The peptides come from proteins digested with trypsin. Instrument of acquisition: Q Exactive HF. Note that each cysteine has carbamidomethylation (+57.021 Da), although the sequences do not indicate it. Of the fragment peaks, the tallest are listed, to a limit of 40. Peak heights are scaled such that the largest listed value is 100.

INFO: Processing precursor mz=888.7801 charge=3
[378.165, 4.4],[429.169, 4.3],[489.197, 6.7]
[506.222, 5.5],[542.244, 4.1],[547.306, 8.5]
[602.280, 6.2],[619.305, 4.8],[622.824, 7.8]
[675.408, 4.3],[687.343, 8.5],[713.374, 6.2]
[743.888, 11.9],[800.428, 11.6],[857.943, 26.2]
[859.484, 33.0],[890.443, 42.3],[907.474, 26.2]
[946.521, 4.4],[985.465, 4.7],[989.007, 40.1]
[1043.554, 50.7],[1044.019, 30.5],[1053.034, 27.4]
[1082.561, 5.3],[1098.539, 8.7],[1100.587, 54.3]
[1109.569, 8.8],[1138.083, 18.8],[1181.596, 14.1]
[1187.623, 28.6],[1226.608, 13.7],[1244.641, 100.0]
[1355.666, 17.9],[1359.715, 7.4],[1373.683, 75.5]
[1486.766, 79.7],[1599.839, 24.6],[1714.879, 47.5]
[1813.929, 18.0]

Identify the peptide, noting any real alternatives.
TSNSGIQYVDILEGSGPSPSKGETIK
Probability: 0.99
Could also be: none found

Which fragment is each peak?
YVD internal 378.165
b5-H2O+ 429.169
QYVD internal 506.222
y5+ 547.306
y13++ 622.824
y14++ 687.343
y15++ 743.888
y16++ 800.428
y17++ 857.943
y8+ 859.484
y18++ 907.474
y9+ 946.521
y19++ 989.007
y20++ 1053.034
y11+ 1100.587
y21++ 1109.569
y22++ 1138.083
y23++ 1181.596
y12+ 1187.623
y13+ 1244.641
y14-H2O+ 1355.666
y14+ 1373.683
y15+ 1486.766
y16+ 1599.839
y17+ 1714.879
y18+ 1813.929

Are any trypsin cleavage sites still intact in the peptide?
The chain stayed uncut after K21, which makes 1.

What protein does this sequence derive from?
peptidylprolyl isomerase (PPAR00522_LOCUS13563, A0A7S0YIP7, Polytomella parva), residues 48 to 73.

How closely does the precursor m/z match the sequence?
Using the theoretical m/z of 888.7836, one obtains an error of -4.0 ppm.

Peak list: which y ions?
y5, y8, y9, y11, y12, y13, y14, y15, y16, y17, y18, y19, y20, y21, y22 and y23.